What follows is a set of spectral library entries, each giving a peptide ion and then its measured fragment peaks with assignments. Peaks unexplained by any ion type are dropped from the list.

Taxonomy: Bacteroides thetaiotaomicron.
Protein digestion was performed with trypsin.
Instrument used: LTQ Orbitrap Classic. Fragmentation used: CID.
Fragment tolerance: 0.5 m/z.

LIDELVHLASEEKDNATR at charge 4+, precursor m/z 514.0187
* 199.1/27 a2
* 227.0/28 b2
* 571.5/33 y15³⁺
* 609.9/1000 y16³⁺
* 647.6/88 y17³⁺
Estimated confidence: 0.99

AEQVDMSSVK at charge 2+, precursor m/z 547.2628
* 173.1/99 a2
* 201.0/278 b2
* 246.3/43 y2
* 329.2/357 b3
* 400.2/105 a4
* 420.2/342 y4
* 428.2/268 b4
* 447.2/967 y8²⁺
* 525.3/261 b5-H2O
* 666.4/942 y6
* 674.3/155 b6
* 743.3/54 b7-H2O
* 761.2/174 b7
* 765.4/811 y7
* 876.4/92 y8-NH3
* 893.4/1000 y8
* 947.5/104 b9
Estimated confidence: 0.99